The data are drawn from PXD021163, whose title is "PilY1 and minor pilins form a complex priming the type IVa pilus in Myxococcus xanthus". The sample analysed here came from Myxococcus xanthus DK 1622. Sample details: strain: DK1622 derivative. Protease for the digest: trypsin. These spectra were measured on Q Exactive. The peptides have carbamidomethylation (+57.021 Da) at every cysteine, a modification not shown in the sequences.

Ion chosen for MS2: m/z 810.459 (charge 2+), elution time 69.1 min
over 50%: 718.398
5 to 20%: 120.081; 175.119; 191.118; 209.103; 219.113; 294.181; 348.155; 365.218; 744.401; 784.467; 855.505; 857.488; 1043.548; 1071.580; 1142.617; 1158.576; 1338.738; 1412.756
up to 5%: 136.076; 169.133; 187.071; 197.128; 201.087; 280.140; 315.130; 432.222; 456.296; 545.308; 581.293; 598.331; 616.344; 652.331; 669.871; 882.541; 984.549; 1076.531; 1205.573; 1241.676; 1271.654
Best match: ALPPVASEAPVASALAR [99%]
Mods: none | Bonds covered: 9 of 16 | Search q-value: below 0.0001 | Organism: Myxococcus xanthus | Precursor neutral mass: 1618.903 Da
Ion assignments: 175.119 [y1], 784.467 [y8], 855.505 [y9], 984.549 [y10], 1071.580 [y11], 1142.617 [y12], 1241.676 [y13], 1338.738 [y14], 669.871 [y14 2+], 718.398 [y15 2+], 169.133 [internal PV-CO], 197.128 [internal PV], 201.087 [internal EA], 294.181 [internal PPV], 365.218 [internal PPVA], 581.293 [internal PPVASE]